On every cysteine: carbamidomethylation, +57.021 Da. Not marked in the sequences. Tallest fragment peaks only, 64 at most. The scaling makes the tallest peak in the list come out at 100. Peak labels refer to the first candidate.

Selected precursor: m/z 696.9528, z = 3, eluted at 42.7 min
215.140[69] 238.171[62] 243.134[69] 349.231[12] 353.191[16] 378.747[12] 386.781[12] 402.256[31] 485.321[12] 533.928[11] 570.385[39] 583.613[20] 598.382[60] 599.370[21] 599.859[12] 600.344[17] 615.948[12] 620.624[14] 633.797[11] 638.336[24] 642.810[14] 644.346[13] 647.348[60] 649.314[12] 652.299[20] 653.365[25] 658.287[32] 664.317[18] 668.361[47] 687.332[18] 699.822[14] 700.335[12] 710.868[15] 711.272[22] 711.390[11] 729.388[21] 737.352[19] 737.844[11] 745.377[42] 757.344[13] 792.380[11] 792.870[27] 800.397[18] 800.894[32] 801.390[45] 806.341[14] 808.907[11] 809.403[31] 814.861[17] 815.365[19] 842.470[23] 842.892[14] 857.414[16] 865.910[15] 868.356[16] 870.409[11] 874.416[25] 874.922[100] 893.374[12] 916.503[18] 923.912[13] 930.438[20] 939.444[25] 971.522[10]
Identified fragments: y2 (238.171), y7 (842.470), y6 (729.388), y14-H3PO4(2+) M+1 (815.365), y5 (600.344), y14-H3PO4(2+) (814.861), y3 (353.191), y11-H3PO4(2+) (642.810), y13(2+) (806.341), y12-H3PO4(2+) (699.822), y13-H3PO4(2+) (757.344), y4 (485.321), y6-H2O (711.390), y8 (971.522)
Peptide call: QSFDDNDS[Phospho]EELEDK[Label:2H(4)]DSK[Label:2H(4)]
Estimated confidence: 99%
Also possible: none in contention
PTMs: phosphorylation on S8, a SILAC label on K14 and a SILAC label on K17 | Formula: C80H114[2H]8N21O42P | Calculated monoisotopic mass: 2087.8296 Da | Error: +3.3 ppm | Share of listed intensity explained: 17% | Bond coverage: 8 of 16 | Source protein: Eukaryotic translation initiation factor 5B (EIF5B, O60841) | Residues: 106-122 | Measured neutral mass: 2087.837 Da | Order not fixed by the main ion series: Q1-D4, D5-E9, S16-K17

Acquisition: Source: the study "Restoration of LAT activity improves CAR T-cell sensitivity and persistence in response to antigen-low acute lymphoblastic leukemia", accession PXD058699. The material is from Homo sapiens. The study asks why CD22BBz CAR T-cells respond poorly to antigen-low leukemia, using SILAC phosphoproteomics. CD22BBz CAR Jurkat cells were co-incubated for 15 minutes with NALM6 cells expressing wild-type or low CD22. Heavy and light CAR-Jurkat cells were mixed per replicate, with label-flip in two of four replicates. The sample: strain: Jurkat (CD22BBz CAR clone) co-incubated with NALM6; material: cells; time: 15 min co-incubation; extract: phosphopeptides (TiO2 and Fe-NTA enrichment); fraction: high pH fraction 11. Proteins were digested with trypsin. Fragmentation was carried out by HCD, with Q Exactive HF-X as the instrument.